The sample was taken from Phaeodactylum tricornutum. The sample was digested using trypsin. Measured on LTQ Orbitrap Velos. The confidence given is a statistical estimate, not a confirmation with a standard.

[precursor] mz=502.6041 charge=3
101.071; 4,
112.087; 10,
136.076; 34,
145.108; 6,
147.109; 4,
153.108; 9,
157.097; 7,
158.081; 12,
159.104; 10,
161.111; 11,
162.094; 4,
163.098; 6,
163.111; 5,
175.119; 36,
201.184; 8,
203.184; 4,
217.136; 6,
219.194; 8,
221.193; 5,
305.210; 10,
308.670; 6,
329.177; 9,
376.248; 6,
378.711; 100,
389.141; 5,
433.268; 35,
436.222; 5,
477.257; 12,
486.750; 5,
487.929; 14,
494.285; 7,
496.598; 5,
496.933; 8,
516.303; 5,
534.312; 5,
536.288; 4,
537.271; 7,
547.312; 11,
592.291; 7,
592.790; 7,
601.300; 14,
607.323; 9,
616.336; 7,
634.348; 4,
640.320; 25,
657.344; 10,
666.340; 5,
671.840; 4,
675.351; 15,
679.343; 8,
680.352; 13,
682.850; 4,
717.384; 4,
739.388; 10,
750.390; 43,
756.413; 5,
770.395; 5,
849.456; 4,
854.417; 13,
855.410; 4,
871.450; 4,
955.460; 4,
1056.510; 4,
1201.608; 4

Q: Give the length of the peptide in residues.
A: 9 residues.

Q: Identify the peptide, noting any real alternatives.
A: [+304.2054]-QTTDVYYRR
Certainty: 99%
Other candidates: n/a

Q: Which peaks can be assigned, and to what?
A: y(1) +R (175.119); y(3) +YR (494.285); y(4) +Y (657.344); y(4)++ (329.177); y(5) +V (756.413); y(5)++ (378.711); y(6) +D (871.450); y(6)++ (436.222); y(7)++ +T (486.750); y(8)++ +T (537.271); b(1) +[+304.2054]-Q (433.268); b(2) +T (534.312); b(4) +TD (750.390); b(5) +V (849.456); b(8)++ +YYR (666.340); y(3)-NH3 (477.257); y(4)-NH3 (640.320); y(5)-NH3 (739.388); y(6)-NH3 (854.417); y(7)-NH3 (955.460); y(8)-NH3 (1056.510); b(2)-H2O (516.303); prec-H2O+++ (496.598); prec-NH3+++ (496.933); Imm-Q (101.071); Imm-R-NH3 (112.087); Imm-Y (136.076); tag ion (305.210)